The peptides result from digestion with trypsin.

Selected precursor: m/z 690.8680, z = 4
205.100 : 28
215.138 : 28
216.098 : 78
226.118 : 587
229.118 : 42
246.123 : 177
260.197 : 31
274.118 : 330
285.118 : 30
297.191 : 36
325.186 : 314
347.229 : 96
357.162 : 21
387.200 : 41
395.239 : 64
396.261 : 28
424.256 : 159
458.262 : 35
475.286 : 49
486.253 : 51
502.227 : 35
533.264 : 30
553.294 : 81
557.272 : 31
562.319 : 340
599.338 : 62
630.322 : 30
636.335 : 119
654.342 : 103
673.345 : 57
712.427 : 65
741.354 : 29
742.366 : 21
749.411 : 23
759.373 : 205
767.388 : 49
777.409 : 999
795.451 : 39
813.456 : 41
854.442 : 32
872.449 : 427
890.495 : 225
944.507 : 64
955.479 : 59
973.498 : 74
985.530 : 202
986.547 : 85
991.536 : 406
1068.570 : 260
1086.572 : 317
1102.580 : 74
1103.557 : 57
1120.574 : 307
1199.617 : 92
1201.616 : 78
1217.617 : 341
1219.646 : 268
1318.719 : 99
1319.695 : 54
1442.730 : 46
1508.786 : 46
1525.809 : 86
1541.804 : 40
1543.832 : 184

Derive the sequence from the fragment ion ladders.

In neutral form, the 4+ precursor at m/z 690.8680 has a mass of 2759.443 Da.

y ions, from the C-terminus, starting at water plus a proton (19.018):
y2 260.197: +241.179 = a gap (could be K + L/I, in either order)
y3 347.229: +87.032 = S
y4 475.286: +128.057 = Q
y5 562.319: +87.033 = S
y7 777.409: +215.090 = a gap (could be N + T, or Q + S, in either order)
y8 890.495: +113.086 = L/I
y9 991.536: +101.041 = T
y10 1120.574: +129.038 = E
y11 1219.646: +99.072 = V
y12 1318.719: +99.073 = V
y14 1543.832: +225.113 = a gap (could be P + Q, in either order)
Beyond the last y ion, up to the whole peptide (MH+): 1216.62 = an unassigned stretch

Take a proton (1.007) as the start and read the b series from the N-terminus:
b2 274.118: +273.111 = a gap (could be C(+57.02) + L/I, or S + W, in either order)
b3 387.200: +113.082 = L/I
b4 502.227: +115.027 = D
b5 630.322: +128.095 = K
b6 759.373: +129.051 = E
b7 872.449: +113.076 = L/I
b8 985.530: +113.081 = L/I
b9 1086.572: +101.042 = T
b10 1217.617: +131.045 = M
b12 1442.730: +225.113 = a gap (could be P + Q, in either order)
b13 1541.804: +99.074 = V

Combined: {273.111}LDKELLTM{225.113}VVETL{215.090}SQS{241.179}. These steps give only the mass of each gap. Read L as L or I.

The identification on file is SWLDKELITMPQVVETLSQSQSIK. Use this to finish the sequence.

Gap 273.111 -> SW (273.111)
Gap 225.113 -> PQ (225.111)
Gap 215.090 -> SQ (215.091)
Gap 241.179 -> IK (241.179)
Peptide mass: 2759.442 Da (calculated).

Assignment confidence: high, 99%
Annotated peaks: 215.138 = int. IT; 216.098 = int. SQ; 226.118 = int. PQ; 229.118 = int. LD; 246.123 = a(2)+; 260.197 = y(2)+; 274.118 = b(2)+; 325.186 = int. PQV; 347.229 = y(3)+; 387.200 = b(3)+; 424.256 = int. PQVV; 458.262 = y(4)-NH3+; 475.286 = y(4)+; 486.253 = int. LDKE; 502.227 = b(4)+; 553.294 = int. PQVVE; 562.319 = y(5)+; 630.322 = b(5)+; 654.342 = int. PQVVET; 673.345 = y(6)-NH3+; 741.354 = b(6)-H2O+; 759.373 = b(6)+; 777.409 = y(7)+; 854.442 = b(7)-H2O+; 872.449 = b(7)+; 890.495 = y(8)+; 985.530 = b(8)+; 991.536 = y(9)+; 1068.570 = b(9)-H2O+; 1086.572 = b(9)+; 1102.580 = y(10)-H2O+; 1103.557 = y(10)-NH3+; 1120.574 = y(10)+; 1199.617 = b(10)-H2O+; 1217.617 = b(10)+; 1219.646 = y(11)+; 1318.719 = y(12)+; 1442.730 = b(12)+; 1525.809 = y(14)-H2O+; 1541.804 = b(13)+; 1543.832 = y(14)+